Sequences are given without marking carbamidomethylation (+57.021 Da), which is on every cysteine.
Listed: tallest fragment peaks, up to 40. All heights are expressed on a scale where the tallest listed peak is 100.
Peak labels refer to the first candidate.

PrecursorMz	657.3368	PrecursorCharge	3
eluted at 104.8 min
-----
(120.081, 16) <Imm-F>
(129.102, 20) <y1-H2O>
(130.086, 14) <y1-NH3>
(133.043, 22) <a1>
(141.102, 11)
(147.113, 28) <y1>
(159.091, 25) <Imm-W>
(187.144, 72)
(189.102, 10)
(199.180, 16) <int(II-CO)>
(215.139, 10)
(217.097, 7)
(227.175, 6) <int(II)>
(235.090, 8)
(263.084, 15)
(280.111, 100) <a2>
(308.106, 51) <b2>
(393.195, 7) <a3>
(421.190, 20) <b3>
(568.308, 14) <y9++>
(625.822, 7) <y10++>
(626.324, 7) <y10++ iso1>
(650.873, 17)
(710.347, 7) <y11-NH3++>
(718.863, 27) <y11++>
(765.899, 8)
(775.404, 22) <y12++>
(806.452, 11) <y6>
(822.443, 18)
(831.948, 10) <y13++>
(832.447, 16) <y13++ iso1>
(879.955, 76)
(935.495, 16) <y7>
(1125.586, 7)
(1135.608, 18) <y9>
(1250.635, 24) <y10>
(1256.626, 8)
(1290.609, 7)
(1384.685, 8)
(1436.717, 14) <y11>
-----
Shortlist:
* CFIIWDSIENREFLK	probable
Modified residues: only the fixed ones
Molecular formula: C91H136N22O25S
Monoisotopic mass: 1968.9768 Da
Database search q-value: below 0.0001
Source protein: Uncharacterized protein LOC113496305 (LOC113496305, A0A7E5VSC8)
Protein positions: 1257-1271

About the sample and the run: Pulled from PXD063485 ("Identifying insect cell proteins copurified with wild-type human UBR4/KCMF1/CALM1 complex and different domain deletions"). Species of origin: Trichoplusia ni. Sample conditions: strain: High Five cells; material: purified recombinant human UBR4/KCMF1/CALM1 complex with copurified insect proteins; extract: HisTrap affinity and size-exclusion purification. Enzymatic digestion was performed using trypsin. MS instrument: Orbitrap Exploris 480 | fragmentation: HCD.